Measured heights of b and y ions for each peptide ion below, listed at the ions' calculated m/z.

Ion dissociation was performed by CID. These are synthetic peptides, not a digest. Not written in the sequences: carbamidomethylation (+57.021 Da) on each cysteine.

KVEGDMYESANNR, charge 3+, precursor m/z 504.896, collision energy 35
m/z:175.119 | ab:1 | ion:y1
m/z:228.171 | ab:1 | ion:b2
m/z:237.625 | ab:2 | ion:y4^2
m/z:281.141 | ab:28 | ion:y5^2
m/z:289.162 | ab:9 | ion:y2
m/z:330.655 | ab:2 | ion:b6^2
m/z:345.662 | ab:16 | ion:y6^2
m/z:357.213 | ab:7 | ion:b3
m/z:403.205 | ab:75 | ion:y3
m/z:412.186 | ab:26 | ion:b7^2
m/z:427.194 | ab:8 | ion:y7^2
m/z:474.242 | ab:37 | ion:y4
m/z:476.708 | ab:83 | ion:b8^2
m/z:492.714 | ab:56 | ion:y8^2
m/z:520.224 | ab:19 | ion:b9^2
m/z:529.262 | ab:9 | ion:b5
m/z:555.742 | ab:44 | ion:b10^2
m/z:561.274 | ab:100 | ion:y5
m/z:578.738 | ab:4 | ion:y10^2
m/z:612.764 | ab:8 | ion:b11^2
m/z:643.259 | ab:3 | ion:y11^2
m/z:660.302 | ab:50 | ion:b6
m/z:669.785 | ab:4 | ion:b12^2
m/z:690.317 | ab:29 | ion:y6
m/z:692.794 | ab:4 | ion:y12^2
m/z:823.365 | ab:30 | ion:b7
m/z:853.380 | ab:2 | ion:y7
m/z:952.408 | ab:17 | ion:b8
m/z:1039.440 | ab:1 | ion:b9

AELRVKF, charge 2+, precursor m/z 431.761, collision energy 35
m/z:166.086 | ab:62 | ion:y1
m/z:201.087 | ab:38 | ion:b2
m/z:285.174 | ab:3 | ion:b5^2
m/z:294.181 | ab:16 | ion:y2
m/z:314.171 | ab:6 | ion:b3
m/z:331.721 | ab:100 | ion:y5^2
m/z:349.221 | ab:56 | ion:b6^2
m/z:393.250 | ab:9 | ion:y3
m/z:396.242 | ab:12 | ion:y6^2
m/z:470.272 | ab:16 | ion:b4
m/z:549.351 | ab:16 | ion:y4
m/z:569.341 | ab:28 | ion:b5
m/z:662.435 | ab:56 | ion:y5
m/z:697.436 | ab:88 | ion:b6

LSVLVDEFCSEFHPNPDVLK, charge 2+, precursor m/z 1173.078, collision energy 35
m/z:359.265 | ab:4 | ion:y3
m/z:413.276 | ab:5 | ion:b4
m/z:474.292 | ab:1 | ion:y4
m/z:512.344 | ab:2 | ion:b5
m/z:571.345 | ab:25 | ion:y5
m/z:627.371 | ab:5 | ion:b6
m/z:641.825 | ab:2 | ion:y11^2
m/z:685.388 | ab:8 | ion:y6
m/z:721.840 | ab:1 | ion:y12^2
m/z:756.414 | ab:2 | ion:b7
m/z:782.441 | ab:100 | ion:y7
m/z:795.375 | ab:2 | ion:y13^2
m/z:859.896 | ab:9 | ion:y14^2
m/z:887.909 | ab:1 | ion:b15^2
m/z:903.482 | ab:2 | ion:b8
m/z:917.409 | ab:12 | ion:y15^2
m/z:919.500 | ab:38 | ion:y8
m/z:936.435 | ab:3 | ion:b16^2
m/z:966.943 | ab:11 | ion:y16^2
m/z:993.949 | ab:6 | ion:b17^2
m/z:1023.485 | ab:16 | ion:y17^2
m/z:1043.483 | ab:8 | ion:b18^2
m/z:1063.513 | ab:5 | ion:b9
m/z:1066.568 | ab:34 | ion:y9
m/z:1073.020 | ab:17 | ion:y18^2
m/z:1100.025 | ab:8 | ion:b19^2
m/z:1116.536 | ab:12 | ion:y19^2
m/z:1150.545 | ab:15 | ion:b10
m/z:1195.611 | ab:10 | ion:y10
m/z:1279.588 | ab:5 | ion:b11
m/z:1282.643 | ab:26 | ion:y11
m/z:1426.656 | ab:7 | ion:b12
m/z:1442.673 | ab:36 | ion:y12
m/z:1563.715 | ab:100 | ion:b13
m/z:1589.742 | ab:33 | ion:y13
m/z:1660.768 | ab:3 | ion:b14
m/z:1718.784 | ab:26 | ion:y14
m/z:1774.811 | ab:30 | ion:b15
m/z:1833.811 | ab:33 | ion:y15
m/z:1871.863 | ab:2 | ion:b16
m/z:1932.880 | ab:12 | ion:y16
m/z:1986.890 | ab:22 | ion:b17

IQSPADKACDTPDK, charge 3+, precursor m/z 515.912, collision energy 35
m/z:242.150 | ab:13 | ion:b2
m/z:329.182 | ab:4 | ion:b3
m/z:460.240 | ab:3 | ion:y4
m/z:497.272 | ab:1 | ion:b5
m/z:543.748 | ab:2 | ion:b10^2
m/z:560.751 | ab:1 | ion:y10^2
m/z:609.277 | ab:26 | ion:y11^2
m/z:652.793 | ab:100 | ion:y12^2
m/z:716.822 | ab:3 | ion:y13^2